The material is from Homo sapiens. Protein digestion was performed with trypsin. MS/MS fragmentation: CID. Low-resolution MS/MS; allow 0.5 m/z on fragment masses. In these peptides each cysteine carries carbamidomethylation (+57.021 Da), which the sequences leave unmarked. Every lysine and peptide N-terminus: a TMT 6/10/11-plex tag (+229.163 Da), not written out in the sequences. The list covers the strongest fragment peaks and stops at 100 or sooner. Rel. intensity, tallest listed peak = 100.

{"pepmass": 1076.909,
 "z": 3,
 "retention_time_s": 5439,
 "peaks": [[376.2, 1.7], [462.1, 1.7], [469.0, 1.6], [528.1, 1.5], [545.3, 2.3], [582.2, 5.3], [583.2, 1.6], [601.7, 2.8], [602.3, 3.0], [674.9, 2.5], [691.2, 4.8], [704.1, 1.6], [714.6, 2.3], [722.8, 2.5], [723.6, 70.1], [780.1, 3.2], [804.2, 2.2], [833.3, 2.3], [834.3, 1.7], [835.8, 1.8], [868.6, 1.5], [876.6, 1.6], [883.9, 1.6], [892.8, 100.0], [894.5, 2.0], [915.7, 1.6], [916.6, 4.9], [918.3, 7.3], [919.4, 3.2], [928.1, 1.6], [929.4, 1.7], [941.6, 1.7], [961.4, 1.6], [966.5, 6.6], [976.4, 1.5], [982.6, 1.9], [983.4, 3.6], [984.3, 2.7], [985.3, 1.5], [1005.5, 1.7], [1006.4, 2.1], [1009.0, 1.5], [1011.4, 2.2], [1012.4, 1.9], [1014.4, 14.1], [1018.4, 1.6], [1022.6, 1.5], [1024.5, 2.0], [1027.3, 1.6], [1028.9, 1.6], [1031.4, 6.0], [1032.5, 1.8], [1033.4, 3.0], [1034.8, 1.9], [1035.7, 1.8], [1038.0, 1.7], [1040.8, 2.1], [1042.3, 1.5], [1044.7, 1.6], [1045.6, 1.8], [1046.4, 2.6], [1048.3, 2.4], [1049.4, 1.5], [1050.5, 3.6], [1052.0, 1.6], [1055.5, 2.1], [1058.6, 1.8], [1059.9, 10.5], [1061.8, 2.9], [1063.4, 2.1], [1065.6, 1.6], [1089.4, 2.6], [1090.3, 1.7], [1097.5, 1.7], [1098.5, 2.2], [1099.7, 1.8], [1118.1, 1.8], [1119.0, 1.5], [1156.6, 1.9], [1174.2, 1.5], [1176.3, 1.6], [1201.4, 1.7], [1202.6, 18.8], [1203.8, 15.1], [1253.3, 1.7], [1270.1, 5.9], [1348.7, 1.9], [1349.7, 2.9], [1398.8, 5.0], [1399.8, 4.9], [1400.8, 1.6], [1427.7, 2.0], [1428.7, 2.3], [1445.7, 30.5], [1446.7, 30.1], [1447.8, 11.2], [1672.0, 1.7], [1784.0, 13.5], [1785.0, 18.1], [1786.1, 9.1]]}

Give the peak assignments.
- y12++, 674.9
- y6+, 691.2
- y13++, 723.6
- y7+, 804.2
- b5+, 833.3
- b14++, 892.8
- y8+, 918.3
- y8+ isotope, 919.4
- y9-NH3+ or y19++, 1014.4
- y9+, 1031.4
- y9+ isotope, 1032.5
- b7+, 1089.4
- b7+ isotope, 1090.3
- b8+, 1202.6
- b10+, 1398.8
- b10+ isotope, 1399.8
- y13-H2O+, 1427.7
- y13-NH3+, 1428.7
- y13+, 1445.7
- y13+ isotope, 1446.7
- b14+, 1784.0
- b14+ isotope, 1785.0

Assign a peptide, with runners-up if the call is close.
{"IITFEQQLPVSANLPPGYLNLNDAESR": "confident"}

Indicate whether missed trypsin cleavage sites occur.
The peptide contains none.